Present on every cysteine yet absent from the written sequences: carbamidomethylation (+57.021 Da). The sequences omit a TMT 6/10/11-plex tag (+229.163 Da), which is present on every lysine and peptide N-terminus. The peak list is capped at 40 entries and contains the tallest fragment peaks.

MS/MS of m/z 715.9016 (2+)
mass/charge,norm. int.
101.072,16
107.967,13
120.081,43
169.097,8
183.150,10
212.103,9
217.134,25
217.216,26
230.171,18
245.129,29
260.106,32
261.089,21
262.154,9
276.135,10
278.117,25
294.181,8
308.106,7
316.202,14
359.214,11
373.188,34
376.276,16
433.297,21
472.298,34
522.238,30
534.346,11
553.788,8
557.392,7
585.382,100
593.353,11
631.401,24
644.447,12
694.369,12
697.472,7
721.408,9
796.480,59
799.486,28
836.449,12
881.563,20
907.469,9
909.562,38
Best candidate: ELIPNIPFQM
Confidence: 99%
Other contenders: -
Elemental formula: C64[13C]4H108N13[15N]O17S; Mass error: +3.1 ppm; Backbone bonds with an ion: 6 of 9; Source protein: Pyruvate carboxylase, mitochondrial (Pc, P52873); Observed mass: 1429.789 Da; Cleavage: one end was not made by the enzyme
Labelled peaks: y(2) 278.12, y(4) 522.24, b(1) 359.21, b(2) 472.30, b(3) 585.38, b(5) 796.48, b(6) 909.56, y(2)-H2O 260.11, y(2)-NH3 261.09, a(3) 557.39, a(6) 881.56, internal PN 212.10, internal PF-CO 217.13, internal PF 245.13, internal FQ 276.14, internal PFQ 373.19, immonium Q 101.07, immonium F 120.08, cleaved tag 230.17

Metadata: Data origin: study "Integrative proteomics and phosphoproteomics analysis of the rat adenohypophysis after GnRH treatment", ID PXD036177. Sampled organism(s): Rattus norvegicus. Experimental condition: material: adenohypophysis; multiplexed conditions: negative control and GnRH (gonadorelin) treated. Protease used: trypsin. Run on Q Exactive HF, fragmented with HCD.